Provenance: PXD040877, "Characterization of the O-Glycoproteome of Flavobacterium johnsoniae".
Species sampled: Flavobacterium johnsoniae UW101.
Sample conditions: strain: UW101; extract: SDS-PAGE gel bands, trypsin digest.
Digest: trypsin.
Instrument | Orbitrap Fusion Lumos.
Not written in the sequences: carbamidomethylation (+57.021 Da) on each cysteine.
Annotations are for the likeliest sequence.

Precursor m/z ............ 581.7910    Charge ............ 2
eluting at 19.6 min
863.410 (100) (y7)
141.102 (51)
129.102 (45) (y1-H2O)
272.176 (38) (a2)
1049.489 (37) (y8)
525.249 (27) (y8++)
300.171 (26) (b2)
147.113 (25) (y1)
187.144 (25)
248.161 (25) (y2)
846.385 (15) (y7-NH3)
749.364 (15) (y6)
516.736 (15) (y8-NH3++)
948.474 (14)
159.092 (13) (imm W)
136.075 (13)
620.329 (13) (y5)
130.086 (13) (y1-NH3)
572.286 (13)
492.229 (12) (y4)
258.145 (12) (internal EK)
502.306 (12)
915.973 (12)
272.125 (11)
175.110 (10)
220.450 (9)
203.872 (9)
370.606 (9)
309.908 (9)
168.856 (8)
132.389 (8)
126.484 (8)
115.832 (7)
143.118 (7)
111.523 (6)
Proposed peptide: IWNEKDETK
Match probability: 0.99
Alternatives: none
Modifications: none
Calculated monoisotopic mass: 1161.5666 Da
Precursor mass error: +0.7 ppm
Explained intensity: 64%
Neutral mass: 1161.567 Da
Order not shown by the fragments: D6-E7